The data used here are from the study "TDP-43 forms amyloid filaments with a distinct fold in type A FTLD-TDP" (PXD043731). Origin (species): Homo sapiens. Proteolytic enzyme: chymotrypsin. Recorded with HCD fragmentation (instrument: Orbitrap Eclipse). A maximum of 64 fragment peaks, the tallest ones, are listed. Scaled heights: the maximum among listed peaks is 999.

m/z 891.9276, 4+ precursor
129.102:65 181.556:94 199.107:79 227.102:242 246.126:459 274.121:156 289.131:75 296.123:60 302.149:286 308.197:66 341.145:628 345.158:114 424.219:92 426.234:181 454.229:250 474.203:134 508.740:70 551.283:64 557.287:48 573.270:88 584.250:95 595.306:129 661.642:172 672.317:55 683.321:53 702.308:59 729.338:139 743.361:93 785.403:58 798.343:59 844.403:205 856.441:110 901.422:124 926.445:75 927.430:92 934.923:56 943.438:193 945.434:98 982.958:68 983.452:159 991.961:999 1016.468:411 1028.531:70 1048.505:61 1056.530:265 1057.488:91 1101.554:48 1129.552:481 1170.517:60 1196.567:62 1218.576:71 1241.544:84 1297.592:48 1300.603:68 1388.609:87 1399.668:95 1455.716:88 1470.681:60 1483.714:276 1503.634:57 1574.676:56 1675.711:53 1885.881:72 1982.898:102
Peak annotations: 296.123 (y2+ +NY), 424.219 (y3+ +K), 584.250 (y4+ +C[+57.0215]), 683.321 (y5+ +V), 798.343 (y6+ +D), 926.445 (y7+ +K), 1170.517 (y9+ +ED), 1241.544 (y10+ +A), 1388.609 (y11+ +F), 1503.634 (y12+ +D), 1574.676 (y13+ +A), 1675.711 (y14+ +T), 1885.881 (y16+ +PL), 943.438 (y16++), 1982.898 (y17+ +P), 991.961 (y17++), 661.642 (y17+++), 1048.505 (y18++ +L), 1218.576 (y21++ +PEN), 274.121 (b2+ +C[+57.0215]I), 345.158 (b3+ +A), 474.203 (b4+ +E), 573.270 (b5+ +V), 702.308 (b6+ +E), 945.434 (b8+ +KD), 1016.468 (b9+ +A), 508.740 (b9++), 1129.552 (b10+ +I), 934.923 (y16-NH3++), 982.958 (y17-H2O++), 983.452 (y17-NH3++), 927.430 (b8-H2O+), 246.126 (a2+), 1101.554 (a10+), 199.107 (int(PE-CO)), 227.102 (int(PE)), 289.131 (int(C[+57.0215]K)), 308.197 (int(LPP)), 341.145 (int(PEN)), 454.229 (int(IPEN)), 551.283 (int(PENLP)), 595.306 (int(PPLTAD))
Suggested sequence: C[+57.0215]IAEVEKDAIPENLPPLTADFAEDKDVC[+57.0215]KNY (confident, 99%)
Modified residues: carbamidomethylation on C1 and carbamidomethylation on C28
Monoisotopic mass: 3563.6800 Da
Precursor error: +0.4 ppm
Explained intensity: 72%